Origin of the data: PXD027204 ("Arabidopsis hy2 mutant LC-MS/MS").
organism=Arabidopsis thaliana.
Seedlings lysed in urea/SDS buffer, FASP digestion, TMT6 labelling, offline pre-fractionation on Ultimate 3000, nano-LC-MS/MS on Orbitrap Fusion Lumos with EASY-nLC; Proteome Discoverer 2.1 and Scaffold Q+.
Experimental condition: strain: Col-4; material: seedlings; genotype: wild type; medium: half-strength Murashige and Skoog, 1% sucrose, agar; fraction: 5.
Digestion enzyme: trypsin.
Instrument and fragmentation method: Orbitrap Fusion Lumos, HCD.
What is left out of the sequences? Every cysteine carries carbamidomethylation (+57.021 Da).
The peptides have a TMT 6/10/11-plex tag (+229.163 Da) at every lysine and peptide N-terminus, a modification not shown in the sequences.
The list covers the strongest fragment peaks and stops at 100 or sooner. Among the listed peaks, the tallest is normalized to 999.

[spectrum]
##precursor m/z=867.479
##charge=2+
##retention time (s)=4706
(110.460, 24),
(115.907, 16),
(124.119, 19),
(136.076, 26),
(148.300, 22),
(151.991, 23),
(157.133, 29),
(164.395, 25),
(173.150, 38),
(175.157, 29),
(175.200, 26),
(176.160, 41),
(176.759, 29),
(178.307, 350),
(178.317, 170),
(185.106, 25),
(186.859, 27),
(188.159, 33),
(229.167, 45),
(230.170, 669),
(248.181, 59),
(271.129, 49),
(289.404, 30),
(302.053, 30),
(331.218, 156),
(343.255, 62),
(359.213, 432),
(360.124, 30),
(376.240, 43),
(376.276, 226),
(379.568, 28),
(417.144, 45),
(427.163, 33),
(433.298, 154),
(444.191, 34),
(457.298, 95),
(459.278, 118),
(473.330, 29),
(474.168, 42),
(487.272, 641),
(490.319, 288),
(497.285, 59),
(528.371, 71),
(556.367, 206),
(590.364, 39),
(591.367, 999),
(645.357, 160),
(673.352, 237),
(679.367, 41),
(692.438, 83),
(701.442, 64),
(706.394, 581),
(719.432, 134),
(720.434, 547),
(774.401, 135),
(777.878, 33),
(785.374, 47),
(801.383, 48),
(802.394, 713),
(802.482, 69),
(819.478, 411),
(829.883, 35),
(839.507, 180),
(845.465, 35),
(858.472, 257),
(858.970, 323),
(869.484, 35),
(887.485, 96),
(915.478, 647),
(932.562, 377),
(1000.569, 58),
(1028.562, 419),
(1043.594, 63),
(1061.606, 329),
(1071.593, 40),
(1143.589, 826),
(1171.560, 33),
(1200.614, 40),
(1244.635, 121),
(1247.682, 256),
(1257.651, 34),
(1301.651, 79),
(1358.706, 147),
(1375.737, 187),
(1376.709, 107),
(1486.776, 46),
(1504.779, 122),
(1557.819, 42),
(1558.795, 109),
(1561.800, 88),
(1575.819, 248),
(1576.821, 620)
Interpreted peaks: y1+ +K = 376.276 | y2+ +G = 433.298 | y3+ +G = 490.319 | y4+ +T = 591.367 | y5+ +D = 706.394 | y6+ +I = 819.478 | y7+ +L = 932.562 | y8+ +E = 1061.606 | y9+ +W = 1247.682 | y10+ +Q = 1375.737 | b1+ +E = 359.213 | b2+ +Q = 487.272 | b3+ +W = 673.352 | b4+ +E = 802.394 | b5+ +L = 915.478 | b6+ +I = 1028.562 | b7+ +D = 1143.589 | b8+ +T = 1244.635 | b9+ +G = 1301.651 | y8-H2O+ = 1043.594 | y10-H2O++ = 679.367 | b4-NH3+ = 785.374 | a1+ = 331.218 | a2+ = 459.278 | a3+ = 645.357 | a4+ = 774.401 | a5+ = 887.485 | a6+ = 1000.569 | precursor-H2O++ = 858.472 | precursor-NH3++ = 858.970 | QWE internal = 444.191 | tag ion = 230.170
Possible identities:
- EQWELIDTGGK | 99%
PTMs: only the fixed ones; Formula: C72[13C]8H126N16[15N]2O24; Share of listed intensity explained: 67%; Bond coverage: 10 of 10; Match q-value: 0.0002; Precursor neutral mass: 1732.943 Da; Stretches of unproven order: none